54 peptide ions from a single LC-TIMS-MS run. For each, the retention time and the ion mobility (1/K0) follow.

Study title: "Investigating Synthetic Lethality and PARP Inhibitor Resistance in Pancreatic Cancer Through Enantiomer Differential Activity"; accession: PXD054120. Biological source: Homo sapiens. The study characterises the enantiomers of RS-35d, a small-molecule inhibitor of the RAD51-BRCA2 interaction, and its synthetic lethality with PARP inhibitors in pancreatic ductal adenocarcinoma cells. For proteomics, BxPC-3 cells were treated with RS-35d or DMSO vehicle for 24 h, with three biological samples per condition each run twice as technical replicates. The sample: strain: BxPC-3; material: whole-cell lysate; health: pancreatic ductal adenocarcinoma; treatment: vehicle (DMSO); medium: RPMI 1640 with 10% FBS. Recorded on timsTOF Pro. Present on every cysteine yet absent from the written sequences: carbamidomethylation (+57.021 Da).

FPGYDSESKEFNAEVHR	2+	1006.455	27.6	1.151
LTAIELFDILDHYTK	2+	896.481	57.0	1.171
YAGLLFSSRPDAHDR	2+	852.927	26.6	1.129
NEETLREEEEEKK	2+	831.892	12.5	1.025
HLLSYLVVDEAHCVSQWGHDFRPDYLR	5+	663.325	46.8	0.929
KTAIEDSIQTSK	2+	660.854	17.4	0.955
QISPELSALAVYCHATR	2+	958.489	38.3	1.225
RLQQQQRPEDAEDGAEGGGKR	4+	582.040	12.0	0.854
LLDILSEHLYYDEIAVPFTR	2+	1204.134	55.3	1.334
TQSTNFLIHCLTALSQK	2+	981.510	43.8	1.202
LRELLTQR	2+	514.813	19.4	0.868
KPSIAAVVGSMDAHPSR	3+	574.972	27.0	0.897
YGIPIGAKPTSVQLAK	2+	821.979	31.5	1.069
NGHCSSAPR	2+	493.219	7.7	0.847
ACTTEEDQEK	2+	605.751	10.1	0.879
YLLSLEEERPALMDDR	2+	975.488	39.5	1.210
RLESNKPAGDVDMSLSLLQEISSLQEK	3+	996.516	49.1	1.037
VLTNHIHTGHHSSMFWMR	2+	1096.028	24.1	1.219
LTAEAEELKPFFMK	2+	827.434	40.2	1.131
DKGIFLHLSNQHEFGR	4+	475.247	28.9	0.801
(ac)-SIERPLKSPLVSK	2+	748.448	23.9	1.080
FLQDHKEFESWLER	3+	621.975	35.4	0.866
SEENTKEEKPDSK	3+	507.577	7.0	0.810
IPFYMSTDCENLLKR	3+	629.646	38.6	0.890
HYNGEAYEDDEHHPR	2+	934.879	12.1	1.104
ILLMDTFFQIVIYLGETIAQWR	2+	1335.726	58.9	1.395
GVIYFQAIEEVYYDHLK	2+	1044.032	51.2	1.279
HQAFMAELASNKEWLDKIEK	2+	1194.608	37.9	1.333
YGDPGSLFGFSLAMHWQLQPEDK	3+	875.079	58.8	0.948
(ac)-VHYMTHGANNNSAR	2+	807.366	15.2	1.052
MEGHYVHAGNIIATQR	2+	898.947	21.0	1.118
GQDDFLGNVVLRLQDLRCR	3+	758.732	48.1	1.000
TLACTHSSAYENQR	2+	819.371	14.3	1.048
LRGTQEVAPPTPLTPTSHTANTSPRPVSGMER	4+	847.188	26.1	1.057
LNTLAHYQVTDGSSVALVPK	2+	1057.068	34.7	1.220
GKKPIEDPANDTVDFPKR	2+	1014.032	21.2	1.141
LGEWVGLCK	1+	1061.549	33.6	1.253
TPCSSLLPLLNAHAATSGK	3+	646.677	37.9	0.962
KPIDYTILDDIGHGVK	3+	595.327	37.6	0.892
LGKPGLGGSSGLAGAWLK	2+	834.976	35.7	1.096
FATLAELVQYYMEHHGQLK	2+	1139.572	52.2	1.342
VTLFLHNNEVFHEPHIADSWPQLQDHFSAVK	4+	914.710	43.1	1.081
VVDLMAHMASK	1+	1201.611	26.9	1.207
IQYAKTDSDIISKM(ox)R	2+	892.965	53.9	1.168
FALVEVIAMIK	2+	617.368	57.8	0.975
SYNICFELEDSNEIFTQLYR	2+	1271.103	58.8	1.298
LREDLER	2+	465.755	14.2	0.822
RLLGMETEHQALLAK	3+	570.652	26.8	0.894
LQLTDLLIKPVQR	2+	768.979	43.9	1.095
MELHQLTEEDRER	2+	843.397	20.6	1.079
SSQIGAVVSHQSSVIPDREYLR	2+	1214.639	31.4	1.324
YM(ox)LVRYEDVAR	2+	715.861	29.2	0.991
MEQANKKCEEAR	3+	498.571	16.6	0.777
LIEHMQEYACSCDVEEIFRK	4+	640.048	37.0	0.904